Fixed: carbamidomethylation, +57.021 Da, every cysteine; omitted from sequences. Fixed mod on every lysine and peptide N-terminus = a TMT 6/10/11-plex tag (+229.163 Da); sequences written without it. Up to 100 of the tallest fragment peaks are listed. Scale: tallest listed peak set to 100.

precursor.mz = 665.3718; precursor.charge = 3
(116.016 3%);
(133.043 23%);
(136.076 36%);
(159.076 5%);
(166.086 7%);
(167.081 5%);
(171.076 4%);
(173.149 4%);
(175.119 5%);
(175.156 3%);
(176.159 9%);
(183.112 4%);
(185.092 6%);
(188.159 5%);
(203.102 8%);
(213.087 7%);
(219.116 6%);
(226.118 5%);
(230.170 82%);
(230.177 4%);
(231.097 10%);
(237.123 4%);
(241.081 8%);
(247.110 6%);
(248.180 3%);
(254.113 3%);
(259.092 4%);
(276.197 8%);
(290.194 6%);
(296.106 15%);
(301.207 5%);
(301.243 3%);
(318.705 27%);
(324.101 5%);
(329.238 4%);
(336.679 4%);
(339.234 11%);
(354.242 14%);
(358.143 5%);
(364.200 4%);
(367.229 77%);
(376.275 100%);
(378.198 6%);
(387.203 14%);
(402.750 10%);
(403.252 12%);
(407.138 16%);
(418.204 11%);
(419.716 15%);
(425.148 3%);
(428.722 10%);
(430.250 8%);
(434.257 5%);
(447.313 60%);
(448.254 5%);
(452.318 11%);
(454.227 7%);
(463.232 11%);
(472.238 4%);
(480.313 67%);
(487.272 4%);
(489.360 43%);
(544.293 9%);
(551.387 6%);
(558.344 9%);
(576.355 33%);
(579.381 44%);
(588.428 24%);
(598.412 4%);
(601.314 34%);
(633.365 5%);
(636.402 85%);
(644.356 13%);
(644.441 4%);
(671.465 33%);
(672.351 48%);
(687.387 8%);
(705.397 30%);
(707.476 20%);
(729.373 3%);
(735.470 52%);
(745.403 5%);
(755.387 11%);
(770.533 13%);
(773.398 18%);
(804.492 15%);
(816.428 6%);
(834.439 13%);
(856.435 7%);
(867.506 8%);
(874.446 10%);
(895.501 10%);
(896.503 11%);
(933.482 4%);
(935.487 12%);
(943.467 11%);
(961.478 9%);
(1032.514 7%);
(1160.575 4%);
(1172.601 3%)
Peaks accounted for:
m/z 230.170: intact tag
m/z 301.207: b1
m/z 376.275: y1
m/z 430.250: b2
m/z 487.272: b3
m/z 489.360: y2
m/z 544.293: b4
m/z 588.428: y3
m/z 601.314: b5
m/z 644.356: a6
m/z 671.465: y4-CH4SO
m/z 672.351: b6
m/z 735.470: y4
m/z 745.403: a7
m/z 755.387: b7-H2O
m/z 770.533: y5-CH4SO
m/z 773.398: b7
m/z 856.435: b8-H2O
m/z 874.446: b8
m/z 933.482: a9
m/z 943.467: b9-H2O
m/z 961.478: b9
m/z 1032.514: b10
m/z 1160.575: b11
Peptide matches: {"AEGGGATTSAQVM(ox)VIK": "almost certain, 99%"}
Modified residues: oxidation on M13
Formula: C79[13C]8H150N20[15N]2O28S
Theoretical neutral mass: 1993.0920 Da
Precursor mass error: +0.8 ppm
Bond coverage: 15 of 15
Likely also present: HLVGVCYTEEEAK (3+, m/z 665.02): y2 447.313, b2 480.313, y3 576.355, b3 579.381, b4 636.402, y4 705.397, y5 834.439, b6 895.501, y6 935.487

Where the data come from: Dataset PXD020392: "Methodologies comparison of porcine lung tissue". Derived from Sus scrofa domesticus. Experimental condition: material: lung tissue; tmt mix: control and hydrogen sulfide inhalation lung samples; fraction: fraction 4. Proteolytic enzyme: trypsin. The peptide ions were fragmented by HCD; the mass spectrometer was Orbitrap Fusion Lumos.